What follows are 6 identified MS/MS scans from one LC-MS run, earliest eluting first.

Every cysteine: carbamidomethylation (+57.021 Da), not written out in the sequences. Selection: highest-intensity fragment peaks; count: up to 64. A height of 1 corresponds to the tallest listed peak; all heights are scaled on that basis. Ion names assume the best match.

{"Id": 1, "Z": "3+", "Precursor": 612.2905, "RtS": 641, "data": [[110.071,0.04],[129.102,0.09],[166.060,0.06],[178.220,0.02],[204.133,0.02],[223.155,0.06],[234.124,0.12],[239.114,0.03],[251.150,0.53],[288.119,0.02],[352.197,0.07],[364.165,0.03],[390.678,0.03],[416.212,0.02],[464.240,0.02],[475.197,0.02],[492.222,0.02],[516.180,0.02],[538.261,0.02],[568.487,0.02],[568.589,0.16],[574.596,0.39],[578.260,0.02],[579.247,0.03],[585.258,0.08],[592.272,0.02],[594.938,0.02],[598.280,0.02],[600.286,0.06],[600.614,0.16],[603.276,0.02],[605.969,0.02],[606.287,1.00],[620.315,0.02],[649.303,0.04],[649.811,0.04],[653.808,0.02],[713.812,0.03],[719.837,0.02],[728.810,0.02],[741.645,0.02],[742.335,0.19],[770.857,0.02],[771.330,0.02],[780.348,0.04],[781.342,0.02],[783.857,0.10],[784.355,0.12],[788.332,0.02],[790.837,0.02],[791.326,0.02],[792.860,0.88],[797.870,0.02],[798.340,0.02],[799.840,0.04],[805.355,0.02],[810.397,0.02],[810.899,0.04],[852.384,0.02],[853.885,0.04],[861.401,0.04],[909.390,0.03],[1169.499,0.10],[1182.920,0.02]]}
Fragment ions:
* 204.13 = y2+
* 364.17 = y3+
* 492.22 = y4+
* 620.32 = y5+
* 780.35 = y6+
* 390.68 = y6++
* 909.39 = y7+
* 1169.50 = y9+
* 585.26 = y9++
* 649.30 = y10++
* 742.34 = y12++
* 792.86 = y13++
* 574.60 = y14+++
* 251.15 = b2+
* 352.20 = b3+
* 538.26 = b5+
* 129.10 = y1-H2O+
* 475.20 = y4-NH3+
* 783.86 = y13-H2O++
* 852.38 = y14-H2O++
* 223.16 = a2+
* 606.29 = precursor-H2O+++
* 239.11 = int(HT)
* 288.12 = int(TGE)
* 416.21 = int(TGEK)
* 110.07 = immonium H
* 649.81 = y10++ isotope
* 784.36 = y13-H2O++ isotope
Candidate sequences:
- LHTGEKPYECKQCGK (confident)
Observed mass: 1833.850 Da
Stretches of unproven order: G4-E5, P7-Y8, G14-K15

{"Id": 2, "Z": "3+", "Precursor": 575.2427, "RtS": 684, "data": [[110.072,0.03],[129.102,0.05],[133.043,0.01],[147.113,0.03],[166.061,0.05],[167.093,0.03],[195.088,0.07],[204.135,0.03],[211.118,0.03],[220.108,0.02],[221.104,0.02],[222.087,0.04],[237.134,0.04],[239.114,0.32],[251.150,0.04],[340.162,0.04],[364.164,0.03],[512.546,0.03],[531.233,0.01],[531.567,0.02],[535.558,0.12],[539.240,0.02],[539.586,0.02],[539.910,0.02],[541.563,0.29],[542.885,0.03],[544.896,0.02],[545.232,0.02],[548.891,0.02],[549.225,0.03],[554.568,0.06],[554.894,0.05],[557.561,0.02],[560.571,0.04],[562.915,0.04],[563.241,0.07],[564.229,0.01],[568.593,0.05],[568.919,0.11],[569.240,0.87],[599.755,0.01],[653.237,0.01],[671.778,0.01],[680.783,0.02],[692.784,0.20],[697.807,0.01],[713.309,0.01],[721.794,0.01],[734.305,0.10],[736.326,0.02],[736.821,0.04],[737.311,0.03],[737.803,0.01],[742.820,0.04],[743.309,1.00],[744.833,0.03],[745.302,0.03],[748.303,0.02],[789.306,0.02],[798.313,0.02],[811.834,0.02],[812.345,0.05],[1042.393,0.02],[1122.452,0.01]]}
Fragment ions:
* 147.11 = y1+
* 204.14 = y2+
* 364.16 = y3+
* 743.31 = y13++
* 811.83 = y14++
* 541.56 = y14+++
* 239.11 = b2+
* 680.78 = b12++
* 789.31 = b14++
* 129.10 = y1-H2O+
* 734.31 = y13-H2O++
* 221.10 = b2-H2O+
* 671.78 = b12-H2O++
* 211.12 = a2+
* 569.24 = precursor-H2O+++
* 110.07 = immonium H
* 133.04 = immonium C(cam)
Candidate sequences:
- THSGEKPYGCNECGK (fairly confident)
Observed mass: 1722.706 Da
Stretches of unproven order: S3-E12

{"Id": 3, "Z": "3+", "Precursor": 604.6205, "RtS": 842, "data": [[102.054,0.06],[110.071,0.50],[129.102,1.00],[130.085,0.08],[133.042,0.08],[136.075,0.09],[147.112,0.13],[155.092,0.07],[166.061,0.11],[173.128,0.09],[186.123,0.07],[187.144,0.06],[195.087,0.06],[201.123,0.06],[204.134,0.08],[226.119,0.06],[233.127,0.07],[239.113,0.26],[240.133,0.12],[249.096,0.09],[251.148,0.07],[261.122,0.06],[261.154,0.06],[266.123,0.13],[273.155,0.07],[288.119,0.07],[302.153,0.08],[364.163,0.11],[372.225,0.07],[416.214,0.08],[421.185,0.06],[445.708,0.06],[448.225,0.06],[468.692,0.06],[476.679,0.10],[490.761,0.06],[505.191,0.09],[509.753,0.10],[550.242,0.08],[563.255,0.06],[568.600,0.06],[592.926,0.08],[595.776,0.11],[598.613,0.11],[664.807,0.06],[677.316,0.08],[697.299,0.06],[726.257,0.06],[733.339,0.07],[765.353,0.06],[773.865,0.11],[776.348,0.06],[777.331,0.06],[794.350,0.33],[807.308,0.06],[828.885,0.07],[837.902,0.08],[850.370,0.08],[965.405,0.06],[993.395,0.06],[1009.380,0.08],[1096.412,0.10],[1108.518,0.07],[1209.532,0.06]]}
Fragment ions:
* 147.11 = y1+
* 261.15 = y2+
* 421.19 = y3+
* 697.30 = y5+
* 794.35 = y6+
* 1108.52 = y9+
* 773.87 = y13++
* 837.90 = y14++
* 266.12 = b2+
* 302.15 = b5++
* 445.71 = b8++
* 509.75 = b9++
* 776.35 = b13++
* 129.10 = y1-H2O+
* 130.09 = y1-NH3+
* 777.33 = y6-NH3+
* 664.81 = y11-H2O++
* 765.35 = y13-NH3++
* 828.89 = y14-H2O++
* 249.10 = b2-NH3+
* 448.23 = b4-H2O+
* 598.61 = precursor-H2O+++
* 288.12 = int(TGE)
* 416.21 = int(TGEK)
* 102.05 = immonium E
* 110.07 = immonium H
* 133.04 = immonium C(cam)
Candidate sequences:
- HQSIHTGEKPFECNK (confident)
Observed mass: 1810.840 Da
Stretches of unproven order: S3-H5, G7-E8, F11-E12

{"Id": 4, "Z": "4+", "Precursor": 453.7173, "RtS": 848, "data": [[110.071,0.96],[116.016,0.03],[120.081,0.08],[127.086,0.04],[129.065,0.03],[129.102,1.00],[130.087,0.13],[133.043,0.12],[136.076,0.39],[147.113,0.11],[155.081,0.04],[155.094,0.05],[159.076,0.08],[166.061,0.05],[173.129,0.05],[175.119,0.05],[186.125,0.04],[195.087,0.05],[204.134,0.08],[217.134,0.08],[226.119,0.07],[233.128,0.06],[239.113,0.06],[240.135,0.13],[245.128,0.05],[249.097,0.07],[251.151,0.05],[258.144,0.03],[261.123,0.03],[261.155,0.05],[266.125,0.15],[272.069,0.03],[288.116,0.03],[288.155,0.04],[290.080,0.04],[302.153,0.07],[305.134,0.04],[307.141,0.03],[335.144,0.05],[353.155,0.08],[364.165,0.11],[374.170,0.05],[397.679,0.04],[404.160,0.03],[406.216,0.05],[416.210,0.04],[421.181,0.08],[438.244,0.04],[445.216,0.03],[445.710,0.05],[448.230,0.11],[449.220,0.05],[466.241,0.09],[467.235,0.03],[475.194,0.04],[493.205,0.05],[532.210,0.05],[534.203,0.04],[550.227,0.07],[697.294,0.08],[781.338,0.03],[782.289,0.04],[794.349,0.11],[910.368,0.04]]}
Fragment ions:
* 147.11 = y1+
* 261.16 = y2+
* 421.18 = y3+
* 550.23 = y4+
* 697.29 = y5+
* 794.35 = y6+
* 397.68 = y6++
* 266.13 = b2+
* 353.16 = b3+
* 466.24 = b4+
* 302.15 = b5++
* 445.71 = b8++
* 129.10 = y1-H2O+
* 130.09 = y1-NH3+
* 404.16 = y3-NH3+
* 249.10 = b2-NH3+
* 335.14 = b3-H2O+
* 448.23 = b4-H2O+
* 438.24 = a4+
* 449.22 = precursor-H2O++++
* 159.08 = int(TG)
* 217.13 = int(PF-CO)
* 239.11 = int(HT)
* 240.14 = int(EK-H2O)
* 245.13 = int(PF)
* 251.15 = int(IH)
* 258.14 = int(EK)
* 272.07 = int(EC-H2O)
* 288.12 = int(TGE)
* 290.08 = int(EC)
* 374.17 = int(PFE)
* 534.20 = int(PFEC)
* 110.07 = immonium H
* 120.08 = immonium F
* 133.04 = immonium C(cam)
Candidate sequences:
- HQSIHTGEKPFECNK (confident)
Observed mass: 1810.840 Da
Stretches of unproven order: H1-Q2, T6-E8

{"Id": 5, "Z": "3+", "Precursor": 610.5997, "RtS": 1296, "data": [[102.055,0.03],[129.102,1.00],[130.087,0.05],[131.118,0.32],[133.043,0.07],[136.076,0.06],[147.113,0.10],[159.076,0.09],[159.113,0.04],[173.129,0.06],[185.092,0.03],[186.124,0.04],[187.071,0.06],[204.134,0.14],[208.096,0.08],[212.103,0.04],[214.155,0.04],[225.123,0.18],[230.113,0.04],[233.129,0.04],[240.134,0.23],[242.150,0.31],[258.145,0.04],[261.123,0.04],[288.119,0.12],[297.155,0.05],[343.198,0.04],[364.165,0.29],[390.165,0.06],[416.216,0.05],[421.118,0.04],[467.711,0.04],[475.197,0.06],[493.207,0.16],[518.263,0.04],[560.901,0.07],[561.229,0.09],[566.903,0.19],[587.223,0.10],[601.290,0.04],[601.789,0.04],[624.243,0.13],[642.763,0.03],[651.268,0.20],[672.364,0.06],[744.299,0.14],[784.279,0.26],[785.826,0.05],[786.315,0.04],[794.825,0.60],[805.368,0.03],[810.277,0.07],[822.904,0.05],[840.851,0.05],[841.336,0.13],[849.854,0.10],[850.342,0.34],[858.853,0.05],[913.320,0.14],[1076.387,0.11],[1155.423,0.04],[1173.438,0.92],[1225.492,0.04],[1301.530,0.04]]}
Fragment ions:
* 147.11 = y1+
* 204.13 = y2+
* 364.17 = y3+
* 493.21 = y4+
* 624.24 = y5+
* 784.28 = y6+
* 913.32 = y7+
* 1076.39 = y8+
* 1173.44 = y9+
* 587.22 = y9++
* 1301.53 = y10+
* 651.27 = y10++
* 744.30 = y12++
* 794.83 = y13++
* 858.85 = y14++
* 242.15 = b2+
* 343.20 = b3+
* 129.10 = y1-H2O+
* 130.09 = y1-NH3+
* 186.12 = y2-H2O+
* 475.20 = y4-H2O+
* 1155.42 = y9-H2O+
* 642.76 = y10-NH3++
* 785.83 = y13-H2O++
* 786.32 = y13-NH3++
* 849.85 = y14-H2O++
* 850.34 = y14-NH3++
* 225.12 = b2-NH3+
* 214.16 = a2+
* 159.08 = int(TG)
* 187.07 = int(GE)
* 212.10 = int(QT-H2O)
* 230.11 = int(QT)
* 233.13 = int(PY-CO)
* 240.13 = int(EK-H2O)
* 258.15 = int(EK)
* 261.12 = int(PY)
* 288.12 = int(TGE)
* 390.17 = int(PYE)
* 416.22 = int(TGEK)
* 421.12 = int(ECM)
* 518.26 = int(EKPY)
* 810.28 = int(PYECME)
* 102.06 = immonium E
* 133.04 = immonium C(cam)
* 136.08 = immonium Y
Candidate sequences:
- IQTGEKPYECMECGK (confident)
Observed mass: 1828.777 Da
Stretches of unproven order: G4-E5

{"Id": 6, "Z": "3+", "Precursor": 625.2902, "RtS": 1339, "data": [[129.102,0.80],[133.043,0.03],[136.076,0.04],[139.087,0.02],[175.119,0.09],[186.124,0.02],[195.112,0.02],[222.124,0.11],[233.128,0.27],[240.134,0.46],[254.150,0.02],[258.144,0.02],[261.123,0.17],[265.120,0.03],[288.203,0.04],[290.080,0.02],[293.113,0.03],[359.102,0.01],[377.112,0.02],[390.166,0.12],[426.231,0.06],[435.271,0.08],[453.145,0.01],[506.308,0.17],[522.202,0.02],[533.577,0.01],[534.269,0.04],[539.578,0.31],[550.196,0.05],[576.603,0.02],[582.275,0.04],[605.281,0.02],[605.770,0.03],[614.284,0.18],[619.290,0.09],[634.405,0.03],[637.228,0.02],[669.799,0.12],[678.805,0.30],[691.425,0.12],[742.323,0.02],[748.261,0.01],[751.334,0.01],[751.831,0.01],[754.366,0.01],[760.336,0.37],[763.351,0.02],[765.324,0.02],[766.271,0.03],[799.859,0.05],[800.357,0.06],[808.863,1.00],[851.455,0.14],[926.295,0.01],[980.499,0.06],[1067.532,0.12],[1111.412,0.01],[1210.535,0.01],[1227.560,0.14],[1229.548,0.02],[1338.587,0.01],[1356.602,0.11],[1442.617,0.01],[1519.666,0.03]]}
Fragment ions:
* 175.12 = y1+
* 288.20 = y2+
* 435.27 = y3+
* 506.31 = y4+
* 634.41 = y5+
* 691.43 = y6+
* 851.46 = y7+
* 426.23 = y7++
* 980.50 = y8+
* 1067.53 = y9+
* 534.27 = y9++
* 1227.56 = y10+
* 614.28 = y10++
* 1356.60 = y11+
* 678.81 = y11++
* 1519.67 = y12+
* 760.34 = y12++
* 808.86 = y13++
* 539.58 = y13+++
* 582.28 = y14+++
* 258.14 = b2+
* 1210.54 = y10-NH3+
* 605.28 = y10-H2O++
* 605.77 = y10-NH3++
* 1338.59 = y11-H2O+
* 669.80 = y11-H2O++
* 751.33 = y12-H2O++
* 799.86 = y13-H2O++
* 800.36 = y13-NH3++
* 240.13 = b2-H2O+
* 619.29 = precursor-H2O+++
* 186.12 = int(GK)
* 233.13 = int(PY-CO)
* 261.12 = int(PY)
* 265.12 = int(YE-CO)
* 290.08 = int(EC)
* 293.11 = int(YE)
* 359.10 = int(ECS-H2O)
* 377.11 = int(ECS)
* 390.17 = int(PYE)
* 453.15 = int(YEC)
* 550.20 = int(PYEC)
* 637.23 = int(PYECS)
* 766.27 = int(PYECSE)
* 133.04 = immonium C(cam)
* 136.08 = immonium Y
* 751.83 = y12-H2O++ isotope
Candidate sequences:
- EKPYECSECGKAFIR (confident)
Observed mass: 1872.849 Da
Stretches of unproven order: none

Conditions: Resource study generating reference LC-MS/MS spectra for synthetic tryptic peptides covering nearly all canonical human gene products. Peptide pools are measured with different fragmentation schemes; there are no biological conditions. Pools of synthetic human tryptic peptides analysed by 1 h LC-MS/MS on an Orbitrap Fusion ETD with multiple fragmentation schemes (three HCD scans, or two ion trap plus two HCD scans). Sample details: run type: standard. The fragmentation method was HCD. Origin: chemical peptide synthesis.